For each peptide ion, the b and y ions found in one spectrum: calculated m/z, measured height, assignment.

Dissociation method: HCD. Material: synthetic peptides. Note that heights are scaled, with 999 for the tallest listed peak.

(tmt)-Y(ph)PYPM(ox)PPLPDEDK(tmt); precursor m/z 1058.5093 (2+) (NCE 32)
  1643.819(130) <y12>
  1496.673(50) <b10>
  1383.703(180) <y10>
  1284.594(80) <b8>
  1139.615(839) <y8>
  1042.562(110) <y7>
  977.404(210) <b5>
  832.425(539) <y5>
  830.369(50) <b4>
  822.413(70) <y12++>
  735.372(70) <y4>
  733.316(549) <b3>
  692.355(120) <y10++>
  620.345(260) <y3>
  570.311(250) <y8++>
  491.303(110) <y2>
  473.200(999) <b1>
  376.276(609) <y1>

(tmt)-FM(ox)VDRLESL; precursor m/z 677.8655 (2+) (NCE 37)
  1136.597(714) <b7>
  831.457(143) <y7>
  738.369(143) <b4>
  623.342(143) <b3>
  617.362(999) <y5>
  568.802(285) <b7++>
  524.274(143) <b2>
  504.281(143) <b6++>
  447.739(143) <b5++>
  416.232(143) <y7++>
  377.239(571) <b1>
  219.134(571) <y2>
  132.102(285) <y1>

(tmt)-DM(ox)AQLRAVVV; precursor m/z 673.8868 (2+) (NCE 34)
  1002.576(50) <y9>
  855.541(280) <y8>
  804.412(50) <b5>
  784.504(90) <y7>
  691.328(230) <b4>
  656.445(110) <y6>
  615.347(230) <b9++>
  565.813(240) <b8++>
  563.270(100) <b3>
  543.361(70) <y5>
  516.279(130) <b7++>
  492.233(90) <b2>
  480.760(220) <b6++>
  345.197(999) <b1>
  217.155(330) <y2>
  118.086(50) <y1>

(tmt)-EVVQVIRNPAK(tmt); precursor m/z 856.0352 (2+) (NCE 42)
  1352.858(110) <y10>
  1253.789(140) <y9>
  1167.705(80) <b8>
  1154.721(90) <y8>
  1053.662(90) <b7>
  1026.662(100) <y7>
  927.594(110) <y6>
  897.561(220) <b6>
  784.477(519) <b5>
  685.408(819) <b4>
  658.409(280) <y4>
  557.350(609) <b3>
  544.366(679) <y3>
  527.335(90) <b7++>
  458.281(649) <b2>
  447.313(80) <y2>
  376.276(559) <y1>
  359.213(999) <b1>

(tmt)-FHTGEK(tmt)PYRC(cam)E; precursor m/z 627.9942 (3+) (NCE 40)
  1368.678(285) <y9>
  1267.630(285) <y8>
  1210.609(95) <y7>
  1081.566(190) <y6>
  801.409(428) <b5>
  753.372(571) <y10++>
  724.308(809) <y5>
  709.895(190) <b8++>
  684.843(380) <y9++>
  672.367(143) <b4>
  634.319(238) <y8++>
  627.255(95) <y4>
  615.345(143) <b3>
  605.808(48) <y7++>
  579.837(809) <b6++>
  541.287(333) <y6++>
  514.298(571) <b2>
  464.192(143) <y3>
  401.208(143) <b5++>
  377.239(999) <b1>
  336.687(95) <b4++>
  308.176(95) <b3++>
  308.091(285) <y2>
  257.652(95) <b2++>

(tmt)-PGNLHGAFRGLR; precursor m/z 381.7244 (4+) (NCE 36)
  776.453(34) <y7>
  719.431(11) <y6>
  611.371(157) <b4>
  599.334(79) <y11++>
  590.333(11) <b9++>
  570.823(22) <y10++>
  513.801(45) <y9++>
  498.287(999) <b3>
  457.259(427) <y8++>
  438.748(22) <b7++>
  403.230(56) <b6++>
  388.730(988) <y7++>
  384.244(449) <b2>
  374.719(34) <b5++>
  360.219(67) <y6++>
  345.224(213) <y3>
  327.223(22) <b1>
  324.701(34) <y5++>
  305.175(225) <y8+++>
  288.203(22) <y2>
  175.119(303) <y1>

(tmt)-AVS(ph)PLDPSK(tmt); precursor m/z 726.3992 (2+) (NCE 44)
  885.524(30) <y6>
  675.387(50) <y4>
  560.361(999) <y3>
  463.308(150) <y2>
  400.276(270) <b2>
  376.276(390) <y1>
  301.207(839) <b1>

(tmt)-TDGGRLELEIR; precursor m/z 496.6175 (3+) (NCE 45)
  958.516(20) <b7>
  772.456(140) <y6>
  659.372(170) <y5>
  600.825(60) <b9++>
  560.288(140) <b4>
  536.303(60) <b8++>
  530.330(170) <y4>
  521.804(140) <y9++>
  503.266(120) <b3>
  479.761(300) <b7++>
  446.245(290) <b2>
  417.246(80) <y3>
  415.240(30) <b6++>
  358.698(140) <b5++>
  331.218(100) <b1>
  288.203(659) <y2>
  175.119(999) <y1>

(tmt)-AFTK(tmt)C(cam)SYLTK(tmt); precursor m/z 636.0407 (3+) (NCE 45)
  1316.707(40) <b7>
  1153.644(50) <b6>
  1066.612(60) <b5>
  1000.534(350) <y6>
  906.581(50) <b4>
  840.503(290) <y5>
  803.457(60) <y9++>
  753.471(270) <y4>
  729.923(60) <y8++>
  715.399(50) <b8++>
  679.399(50) <y7++>
  658.857(220) <b7++>
  590.407(440) <y3>
  577.326(410) <b6++>
  549.323(350) <b3>
  533.810(240) <b5++>
  477.323(809) <y2>
  453.794(150) <b4++>
  448.276(589) <b2>
  376.276(969) <y1>
  301.207(999) <b1>

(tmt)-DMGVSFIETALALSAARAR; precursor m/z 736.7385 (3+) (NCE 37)
  1280.639(67) <b10>
  1229.696(67) <y12>
  1108.555(166) <b8>
  1100.653(100) <y11>
  1017.548(133) <b18++>
  999.606(133) <y10>
  982.030(100) <b17++>
  979.512(333) <b7>
  932.509(400) <y18++>
  928.569(166) <y9>
  866.989(166) <y17++>
  866.428(999) <b6>
  815.485(333) <y8>
  788.944(133) <y15++>
  745.428(100) <y14++>
  744.448(300) <y7>
  719.360(633) <b5>
  671.894(33) <y13++>
  632.328(599) <b4>
  631.363(333) <y6>
  615.352(133) <y12++>
  550.830(333) <y11++>
  544.331(100) <y5>
  533.259(166) <b3>
  500.307(133) <y10++>
  476.238(100) <b2>
  464.788(100) <y9++>
  408.246(133) <y8++>
  372.727(33) <y7++>
  345.197(300) <b1>
  316.185(67) <y6++>
  246.156(100) <y2>
  175.119(366) <y1>

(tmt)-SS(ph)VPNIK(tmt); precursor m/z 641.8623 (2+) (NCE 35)
  966.522(10) <y6>
  907.449(30) <b6>
  799.524(250) <y5>
  794.365(20) <b5>
  700.456(999) <y4>
  603.403(60) <y3>
  583.269(60) <b3>
  489.360(110) <y2>
  484.201(140) <b2>
  376.276(300) <y1>
  350.731(20) <y4++>
  317.202(200) <b1>

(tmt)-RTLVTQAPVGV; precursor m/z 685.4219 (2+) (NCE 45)
  999.615(250) <b7>
  928.578(370) <b6>
  800.519(180) <b5>
  699.471(70) <b4>
  600.403(80) <b3>
  598.372(30) <b9++>
  548.837(140) <b8++>
  500.311(519) <b7++>
  487.319(140) <b2>
  464.793(999) <b6++>
  400.763(160) <b5++>
  386.271(110) <b1>
  371.229(260) <y4>
  274.176(120) <y3>
  175.108(130) <y2>
  118.086(80) <y1>

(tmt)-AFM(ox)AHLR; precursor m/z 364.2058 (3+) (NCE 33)
  666.348(30) <b4>
  643.334(10) <y5>
  595.311(80) <b3>
  496.299(350) <y4>
  448.276(959) <b2>
  425.262(679) <y3>
  395.705(30) <y6++>
  301.207(879) <b1>
  288.203(979) <y2>
  248.653(220) <y4++>
  213.135(999) <y3++>
  175.119(579) <y1>

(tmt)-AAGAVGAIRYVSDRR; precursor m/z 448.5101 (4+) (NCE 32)
  745.913(40) <y14++>
  730.907(240) <b13++>
  727.430(10) <b7>
  710.394(30) <y13++>
  681.884(10) <y12++>
  656.393(30) <b6>
  646.365(60) <y11++>
  599.371(60) <b5>
  596.831(400) <y10++>
  568.320(70) <y9++>
  539.641(70) <b14+++>
  532.802(30) <y8++>
  500.303(999) <b4>
  498.811(30) <b9++>
  497.611(50) <y14+++>
  476.260(10) <y7++>
  473.932(30) <y13+++>
  454.925(40) <y12+++>
  446.247(10) <y3>
  431.246(250) <y11+++>
  429.266(400) <b3>
  398.223(150) <y10+++>
  379.216(20) <y9+++>
  372.244(40) <b2>
  331.220(80) <y2>
  301.207(40) <b1>
  223.627(20) <y3++>
  175.119(200) <y1>
  166.114(450) <y2++>